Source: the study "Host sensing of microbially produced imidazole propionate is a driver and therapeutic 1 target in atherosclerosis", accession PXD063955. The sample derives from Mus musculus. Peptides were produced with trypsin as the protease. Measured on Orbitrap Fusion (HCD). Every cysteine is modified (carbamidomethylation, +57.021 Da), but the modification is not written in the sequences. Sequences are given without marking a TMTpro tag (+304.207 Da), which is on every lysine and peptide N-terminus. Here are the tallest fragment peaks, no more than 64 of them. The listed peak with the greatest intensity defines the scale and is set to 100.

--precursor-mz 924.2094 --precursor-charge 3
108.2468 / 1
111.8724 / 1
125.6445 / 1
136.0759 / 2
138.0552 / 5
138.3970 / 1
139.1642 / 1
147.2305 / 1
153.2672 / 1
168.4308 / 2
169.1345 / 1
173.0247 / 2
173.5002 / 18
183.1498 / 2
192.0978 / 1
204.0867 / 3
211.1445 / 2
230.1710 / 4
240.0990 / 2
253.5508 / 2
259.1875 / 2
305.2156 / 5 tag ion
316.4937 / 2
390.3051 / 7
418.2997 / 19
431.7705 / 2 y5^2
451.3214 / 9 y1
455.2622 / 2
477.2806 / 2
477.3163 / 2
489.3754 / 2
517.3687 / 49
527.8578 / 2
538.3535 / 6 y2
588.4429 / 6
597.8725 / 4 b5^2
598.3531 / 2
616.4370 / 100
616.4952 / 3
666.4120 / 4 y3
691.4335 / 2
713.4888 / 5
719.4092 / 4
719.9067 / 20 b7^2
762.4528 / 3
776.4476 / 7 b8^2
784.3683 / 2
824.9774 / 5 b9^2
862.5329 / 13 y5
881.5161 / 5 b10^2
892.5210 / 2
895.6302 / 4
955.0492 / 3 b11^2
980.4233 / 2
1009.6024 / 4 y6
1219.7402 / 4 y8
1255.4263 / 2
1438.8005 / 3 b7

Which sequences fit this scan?
  TLQKDEDIPLFPVQSK: 0.98